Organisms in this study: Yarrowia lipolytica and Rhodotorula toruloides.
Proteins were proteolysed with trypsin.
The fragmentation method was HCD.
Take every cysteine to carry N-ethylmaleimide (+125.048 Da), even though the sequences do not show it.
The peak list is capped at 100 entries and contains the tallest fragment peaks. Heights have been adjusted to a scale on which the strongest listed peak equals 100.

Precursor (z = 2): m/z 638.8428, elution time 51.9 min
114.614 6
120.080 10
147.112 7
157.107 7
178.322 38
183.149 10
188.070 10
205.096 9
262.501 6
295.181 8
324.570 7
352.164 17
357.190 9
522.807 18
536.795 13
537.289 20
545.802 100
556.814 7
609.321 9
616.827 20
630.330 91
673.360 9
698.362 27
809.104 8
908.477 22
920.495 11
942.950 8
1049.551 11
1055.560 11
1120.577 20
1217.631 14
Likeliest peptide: RAETTRPIFW, 99%
Modifications: none
Chemical formula: C59H89N17O15
Matched intensity: 40%
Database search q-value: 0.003
Observed mass: 1275.671 Da
Residues the ladder does not order: T4-I8
Fragment ions:
y1: 205.096
y2: 352.164
y7: 920.495
y8: 1049.551
y9: 1120.577
b3: 357.190
b9^2+: 536.795
b6-NH3: 698.362
b9-NH3: 1055.560
p-NH3^2+: 630.330
F immonium: 120.080